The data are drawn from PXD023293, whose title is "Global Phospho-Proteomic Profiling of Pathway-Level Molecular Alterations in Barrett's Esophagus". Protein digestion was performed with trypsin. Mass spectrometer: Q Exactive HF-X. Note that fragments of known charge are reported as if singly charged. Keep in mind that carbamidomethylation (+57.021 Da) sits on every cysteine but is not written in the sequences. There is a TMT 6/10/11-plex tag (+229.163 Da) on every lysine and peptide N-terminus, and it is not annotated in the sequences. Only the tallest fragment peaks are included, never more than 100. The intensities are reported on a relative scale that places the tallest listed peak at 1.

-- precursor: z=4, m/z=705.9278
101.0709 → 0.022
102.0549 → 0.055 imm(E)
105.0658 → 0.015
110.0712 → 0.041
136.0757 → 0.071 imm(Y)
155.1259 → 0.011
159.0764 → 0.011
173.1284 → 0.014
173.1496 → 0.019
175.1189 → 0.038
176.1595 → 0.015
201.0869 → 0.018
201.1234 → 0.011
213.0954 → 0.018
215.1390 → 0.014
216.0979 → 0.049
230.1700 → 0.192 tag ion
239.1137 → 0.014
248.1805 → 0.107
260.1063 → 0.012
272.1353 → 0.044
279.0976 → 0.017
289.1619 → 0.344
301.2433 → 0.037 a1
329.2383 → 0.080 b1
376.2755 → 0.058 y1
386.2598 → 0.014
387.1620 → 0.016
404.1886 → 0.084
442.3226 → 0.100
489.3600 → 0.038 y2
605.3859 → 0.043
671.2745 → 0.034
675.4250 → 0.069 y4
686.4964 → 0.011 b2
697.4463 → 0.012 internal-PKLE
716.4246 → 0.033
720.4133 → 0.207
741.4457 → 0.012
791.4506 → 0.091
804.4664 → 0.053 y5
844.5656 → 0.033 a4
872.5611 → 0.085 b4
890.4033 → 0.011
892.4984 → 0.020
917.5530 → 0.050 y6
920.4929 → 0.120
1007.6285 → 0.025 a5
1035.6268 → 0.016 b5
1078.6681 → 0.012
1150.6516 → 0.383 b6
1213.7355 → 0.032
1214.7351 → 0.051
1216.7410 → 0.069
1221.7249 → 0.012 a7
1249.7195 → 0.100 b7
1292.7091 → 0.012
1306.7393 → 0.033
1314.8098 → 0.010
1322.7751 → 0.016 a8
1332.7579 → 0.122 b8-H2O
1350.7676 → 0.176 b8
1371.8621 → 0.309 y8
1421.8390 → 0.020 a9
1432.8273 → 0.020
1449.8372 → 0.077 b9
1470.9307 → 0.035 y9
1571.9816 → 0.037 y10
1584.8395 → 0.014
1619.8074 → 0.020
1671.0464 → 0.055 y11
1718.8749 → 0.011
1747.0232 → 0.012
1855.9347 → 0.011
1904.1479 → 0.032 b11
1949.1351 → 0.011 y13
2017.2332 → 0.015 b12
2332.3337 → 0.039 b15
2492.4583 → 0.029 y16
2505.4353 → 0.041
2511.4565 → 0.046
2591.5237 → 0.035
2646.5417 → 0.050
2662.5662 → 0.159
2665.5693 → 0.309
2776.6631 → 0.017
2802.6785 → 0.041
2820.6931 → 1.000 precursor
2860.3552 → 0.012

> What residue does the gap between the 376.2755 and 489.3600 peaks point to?
The residue mass of leucine or isoleucine (L/I) is 113.0841, which matches the gap of 113.0845.

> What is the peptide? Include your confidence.
1. VKGEYDVTVPKLEGELK - 99%

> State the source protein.
Neuroblast differentiation-associated protein AHNAK (AHNAK, Q09666), residues 711 to 727.